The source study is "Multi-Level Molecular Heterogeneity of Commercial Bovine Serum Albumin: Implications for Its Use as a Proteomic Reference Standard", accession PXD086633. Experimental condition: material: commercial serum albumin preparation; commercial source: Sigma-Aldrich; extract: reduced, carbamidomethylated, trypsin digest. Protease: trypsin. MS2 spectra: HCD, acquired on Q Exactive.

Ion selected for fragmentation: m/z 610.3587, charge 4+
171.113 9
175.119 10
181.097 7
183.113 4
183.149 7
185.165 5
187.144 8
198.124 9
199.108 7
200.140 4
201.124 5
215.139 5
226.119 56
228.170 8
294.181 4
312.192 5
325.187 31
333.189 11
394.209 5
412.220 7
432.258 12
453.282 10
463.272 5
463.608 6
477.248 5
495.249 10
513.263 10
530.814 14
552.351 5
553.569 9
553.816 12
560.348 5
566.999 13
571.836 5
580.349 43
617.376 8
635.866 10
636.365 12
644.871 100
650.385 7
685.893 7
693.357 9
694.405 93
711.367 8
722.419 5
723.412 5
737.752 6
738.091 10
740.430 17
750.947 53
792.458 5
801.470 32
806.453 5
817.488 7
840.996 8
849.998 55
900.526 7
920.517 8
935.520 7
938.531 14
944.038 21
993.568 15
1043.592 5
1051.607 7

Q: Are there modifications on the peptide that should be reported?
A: None to report.

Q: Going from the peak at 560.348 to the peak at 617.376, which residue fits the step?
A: That is a gap of 57.028, so it matches glycine (G) (residue mass 57.021).

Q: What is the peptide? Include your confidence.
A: KVPQVSTPTLVEVSRSLGKVGTR (99%)

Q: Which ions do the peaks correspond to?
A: LG internal (171.113); y1 (175.119); TP-H2O internal (181.097); SL-H2O internal (183.113); TL-CO internal (187.144); PQ-CO internal (198.124); TP internal (199.108); SL internal (201.124); TL internal (215.139); PQ internal (226.119); b2 (228.170); PTL-H2O internal (294.181); PTL internal (312.192); VPQ internal (325.187); y3 (333.189); PQVS internal (412.220); y4 (432.258); b4 (453.282); y13 3+ (463.272); y13 3+ 13C (463.608); PQVST internal (513.263); y10 2+ (530.814); b5 (552.351); y21 4+ (553.569); y21 4+ 13C (553.816); y5 (560.348); y16 3+ (566.999); y11-NH3 2+ (571.836); y11 2+ (580.349); y6 (617.376); y12-H2O 2+ (635.866); y12-H2O 2+ 13C (636.365); y12 2+ (644.871); y13-NH3 2+ (685.893); y13 2+ (694.405); b7-H2O (722.419); y21 3+ (737.752); y21 3+ 13C (738.091); b7 (740.430); y14 2+ (750.947); y15-H2O 2+ (792.458); y15 2+ (801.470); y8 (817.488); y16-H2O 2+ (840.996); y16 2+ (849.998); y17 2+ (900.526); b9-H2O (920.517); y18-NH3 2+ (935.520); b9 (938.531); y18 2+ (944.038); y19 2+ (993.568); y10-NH3 (1043.592); b10 (1051.607)